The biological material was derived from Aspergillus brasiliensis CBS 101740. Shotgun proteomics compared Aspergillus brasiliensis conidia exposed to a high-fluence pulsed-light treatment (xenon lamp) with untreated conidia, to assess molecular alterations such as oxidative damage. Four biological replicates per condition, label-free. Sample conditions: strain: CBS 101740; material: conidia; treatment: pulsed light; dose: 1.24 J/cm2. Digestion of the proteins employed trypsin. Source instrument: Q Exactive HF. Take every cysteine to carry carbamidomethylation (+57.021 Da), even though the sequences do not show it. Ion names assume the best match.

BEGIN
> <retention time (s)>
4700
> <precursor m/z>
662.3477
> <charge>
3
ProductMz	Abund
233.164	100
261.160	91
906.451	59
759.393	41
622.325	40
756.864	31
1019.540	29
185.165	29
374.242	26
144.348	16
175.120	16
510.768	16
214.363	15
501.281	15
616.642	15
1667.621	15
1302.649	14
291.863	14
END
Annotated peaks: 175.120 -> y1 +R; 622.325 -> y6; 759.393 -> y7 +H; 906.451 -> y8 +F; 1019.540 -> y9 +L; 756.864 -> y13++; 261.160 -> b2 +IF; 374.242 -> b3 +L; 233.164 -> a2
Peptide call: IFLVSENYLFHAAAFSR (99%)
Formula: C95H137N23O24
Matched intensity: 74%
Backbone bonds with an ion: 8 of 16
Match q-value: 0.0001
Protein: Eukaryotic translation initiation factor 3 subunit A (TIF32, A0A1L9UTE8)
Location: 293-309
Organism: Aspergillus brasiliensis
Neutral mass: 1984.021 Da
Order taken from the database: I1-F2, S5-Y8, A12-S16